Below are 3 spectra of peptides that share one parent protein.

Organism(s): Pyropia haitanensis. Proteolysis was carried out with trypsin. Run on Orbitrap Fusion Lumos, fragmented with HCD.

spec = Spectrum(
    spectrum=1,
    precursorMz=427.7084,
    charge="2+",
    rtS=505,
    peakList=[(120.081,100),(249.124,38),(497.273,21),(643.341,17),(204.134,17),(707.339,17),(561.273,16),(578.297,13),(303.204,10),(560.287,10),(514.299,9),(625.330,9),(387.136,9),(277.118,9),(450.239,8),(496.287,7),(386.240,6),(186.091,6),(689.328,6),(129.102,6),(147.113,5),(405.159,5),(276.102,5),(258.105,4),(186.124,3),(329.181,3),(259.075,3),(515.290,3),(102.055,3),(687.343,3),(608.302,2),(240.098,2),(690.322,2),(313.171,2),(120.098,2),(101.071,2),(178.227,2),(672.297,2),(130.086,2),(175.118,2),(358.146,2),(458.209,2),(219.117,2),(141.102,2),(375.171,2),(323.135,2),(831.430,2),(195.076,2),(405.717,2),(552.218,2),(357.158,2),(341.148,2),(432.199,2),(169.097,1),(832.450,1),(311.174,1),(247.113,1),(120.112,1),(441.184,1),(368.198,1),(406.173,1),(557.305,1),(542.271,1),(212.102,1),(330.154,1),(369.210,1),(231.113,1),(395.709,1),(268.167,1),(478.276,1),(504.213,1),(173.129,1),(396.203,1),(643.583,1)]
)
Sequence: FEQM(+15.99)VGK [high]
What each peak is: 101.07: Imm-Q, 102.06: Imm-E, 120.08: Imm-F, 129.10: y1-H2O, 130.09: y1-NH3, 147.11: y1, 186.12: y2-H2O, 204.13: y2, 219.12: int(M(+15.99)V-CO), 247.11: int(M(+15.99)V), 249.12: a2, 276.10: int(QM(+15.99)), 277.12: b2, 303.20: y3, 375.17: int(QM(+15.99)V), 386.24: y4-CH4SO, 395.71: parent-CH4SO 2+, 450.24: y4, 504.21: int(EQM(+15.99)V), 514.30: y5-CH4SO, 552.22: b4, 561.27: y5-NH3, 578.30: y5, 643.34: y6-CH4SO, 689.33: y6-H2O, 707.34: y6

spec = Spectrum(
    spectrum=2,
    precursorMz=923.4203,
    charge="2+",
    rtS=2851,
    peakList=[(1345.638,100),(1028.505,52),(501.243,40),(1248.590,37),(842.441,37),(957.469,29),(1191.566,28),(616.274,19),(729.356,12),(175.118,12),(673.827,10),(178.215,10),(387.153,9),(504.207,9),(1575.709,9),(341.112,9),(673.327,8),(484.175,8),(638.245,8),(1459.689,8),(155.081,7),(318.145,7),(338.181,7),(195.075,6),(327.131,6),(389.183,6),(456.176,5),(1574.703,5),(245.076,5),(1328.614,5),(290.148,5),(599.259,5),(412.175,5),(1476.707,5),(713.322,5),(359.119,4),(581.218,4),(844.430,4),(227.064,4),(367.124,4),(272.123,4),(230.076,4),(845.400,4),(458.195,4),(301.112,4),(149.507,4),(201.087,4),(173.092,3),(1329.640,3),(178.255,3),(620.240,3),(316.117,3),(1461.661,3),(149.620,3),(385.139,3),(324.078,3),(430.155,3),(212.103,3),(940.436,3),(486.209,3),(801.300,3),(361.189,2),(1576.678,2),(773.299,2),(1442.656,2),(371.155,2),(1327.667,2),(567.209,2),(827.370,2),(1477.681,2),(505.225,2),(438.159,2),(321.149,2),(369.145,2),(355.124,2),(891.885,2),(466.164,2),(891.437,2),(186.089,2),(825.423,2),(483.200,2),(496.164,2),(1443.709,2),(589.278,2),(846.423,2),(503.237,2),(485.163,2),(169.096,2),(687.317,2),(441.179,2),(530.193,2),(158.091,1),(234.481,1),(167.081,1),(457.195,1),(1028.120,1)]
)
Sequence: AAEDNPGYADLIDYYR [high]
What each peak is: 155.08: int(PG), 158.09: y1-NH3, 173.09: int(AE-CO), 175.12: y1, 201.09: int(AE), 212.10: int(NP), 227.06: int(ED-H2O), 230.08: int(DN), 245.08: int(ED), 272.12: b3, 316.12: int(AED), 318.15: int(PGY), 327.13: int(DNP), 338.18: y2, 359.12: int(EDN), 369.15: b4-H2O, 387.15: b4, 389.18: int(PGYA), 430.16: int(AEDN), 484.18: b5-NH3, 501.24: y3, 504.21: int(PGYAD), 581.22: b6-NH3, 616.27: y4, 638.25: b7-NH3, 673.33: y11 2+, 673.83: y11 2+ M+1, 729.36: y5, 801.30: b8-NH3, 825.42: y6-NH3, 842.44: y6, 940.44: y7-NH3, 957.47: y7, 1028.51: y8, 1191.57: y9, 1248.59: y10, 1328.61: y11-NH3, 1345.64: y11, 1442.66: y12-NH3, 1459.69: y12, 1574.70: y13, 1575.71: y13 M+1

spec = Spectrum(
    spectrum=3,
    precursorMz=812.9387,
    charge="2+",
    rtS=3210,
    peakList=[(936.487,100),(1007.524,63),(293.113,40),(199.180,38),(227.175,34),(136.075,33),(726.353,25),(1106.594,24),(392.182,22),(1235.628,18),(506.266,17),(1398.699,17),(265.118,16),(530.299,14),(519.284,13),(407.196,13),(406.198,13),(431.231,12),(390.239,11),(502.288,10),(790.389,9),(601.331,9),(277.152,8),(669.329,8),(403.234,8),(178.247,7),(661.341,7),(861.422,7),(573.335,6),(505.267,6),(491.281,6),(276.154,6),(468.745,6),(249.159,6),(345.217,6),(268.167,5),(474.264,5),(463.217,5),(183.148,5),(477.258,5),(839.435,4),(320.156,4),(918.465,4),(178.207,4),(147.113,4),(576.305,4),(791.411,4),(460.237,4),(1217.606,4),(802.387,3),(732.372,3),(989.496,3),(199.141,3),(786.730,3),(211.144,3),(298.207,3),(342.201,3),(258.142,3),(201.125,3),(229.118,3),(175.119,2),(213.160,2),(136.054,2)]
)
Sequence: LLYEVAPIGYVMEK [high]
What each peak is: 136.08: Imm-Y, 147.11: y1, 183.15: int(PI-CO), 199.18: a2, 201.13: int(EV-CO), 211.14: int(PI), 227.18: b2, 229.12: int(EV), 258.14: y2-H2O, 265.12: int(YE-CO), 268.17: int(VAP), 276.15: y2, 293.11: int(YE), 390.24: b3, 392.18: int(YEV), 406.20: int(LYE), 407.20: y3, 431.23: int(PIGY), 460.24: y8-NH3 2+, 463.22: int(YEVA), 468.75: y8 2+, 505.27: int(LYEV), 506.27: y4, 519.28: b4, 530.30: int(PIGYV), 661.34: int(PIGYVM), 669.33: y5, 726.35: y6, 839.44: y7, 936.49: y8, 1007.52: y9, 1106.59: y10, 1235.63: y11, 1398.70: y12

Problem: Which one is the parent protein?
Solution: Uncharacterized protein (I4F81_012594, A0ACC3CJY5, Pyropia yezoensis).

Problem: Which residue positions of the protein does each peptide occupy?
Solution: AAEDNPGYADLIDYYR (249-264), LLYEVAPIGYVMEK (305-318), FEQMVGK (355-361).

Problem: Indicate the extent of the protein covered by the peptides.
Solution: That is 37 of 373 residues, so 10%.